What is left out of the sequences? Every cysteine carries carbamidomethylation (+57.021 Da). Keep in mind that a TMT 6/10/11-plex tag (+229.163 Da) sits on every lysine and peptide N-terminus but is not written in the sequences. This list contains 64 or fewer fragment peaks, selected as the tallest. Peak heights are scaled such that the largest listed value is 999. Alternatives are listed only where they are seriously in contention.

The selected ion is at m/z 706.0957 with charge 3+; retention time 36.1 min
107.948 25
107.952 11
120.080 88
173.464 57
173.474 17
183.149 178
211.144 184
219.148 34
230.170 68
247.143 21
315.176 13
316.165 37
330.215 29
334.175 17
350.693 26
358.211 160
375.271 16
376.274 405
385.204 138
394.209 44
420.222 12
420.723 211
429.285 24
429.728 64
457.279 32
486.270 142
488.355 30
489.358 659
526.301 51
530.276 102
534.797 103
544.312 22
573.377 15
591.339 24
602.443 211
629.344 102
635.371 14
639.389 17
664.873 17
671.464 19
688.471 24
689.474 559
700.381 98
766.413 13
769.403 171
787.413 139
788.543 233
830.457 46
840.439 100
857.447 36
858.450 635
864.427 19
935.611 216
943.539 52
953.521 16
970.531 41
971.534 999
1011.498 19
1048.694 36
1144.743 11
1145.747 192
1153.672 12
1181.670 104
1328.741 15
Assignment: QGDVASALPIFVSILK
Confidence in the match: firm, 99%
Modifications: only the fixed ones
Chemical formula: C93[13C]8H168N20[15N]2O26
Mass error: -2.7 ppm
Share of listed intensity explained: 83%
Bond coverage: 13 of 15
Protein match: Uncharacterized protein (CTHT_0014760, G0S1T6)
Organism: Chaetomium thermophilum
Measured neutral mass: 2115.265 Da
Residues whose order the peaks leave open: Q1-D3
Assignments:
971.534	b(8)
489.358	y(2)
858.450	b(7)
689.474	y(4)
376.274	y(1)
788.543	y(5)
935.611	y(6)
602.443	y(3)
1145.747	y(8)
211.144	LP internal
183.149	LP-CO internal
769.403	b(6)-H2O
358.211	PIF internal
787.413	b(6)
1181.670	b(10)
530.276	b(3)
629.344	b(4)
840.439	b(7)-H2O
700.381	b(5)
120.080	F immonium
230.170	intact tag
943.539	a(8)
830.457	a(7)
316.165	FVS-H2O internal
1048.694	y(7)
219.148	FV-CO internal
457.279	PIFV internal
544.312	PIFVS internal
247.143	FV internal
671.464	y(4)-H2O
334.175	FVS internal
953.521	b(8)-H2O
1328.741	b(11)
573.377	y(8)++
1153.672	a(10)

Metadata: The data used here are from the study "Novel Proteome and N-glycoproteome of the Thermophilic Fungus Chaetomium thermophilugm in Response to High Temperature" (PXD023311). Sample organism: Thermochaetoides thermophila. Recorded for this sample: strain: CGMCC 3.17990; material: mycelium; medium: CCM medium; time: 3 days growth; temperature: 30, 50 and 55 °C mixed in one TMT set; fraction: 8. Digestion enzyme: trypsin. MS2 spectra: HCD, acquired on Q Exactive Plus.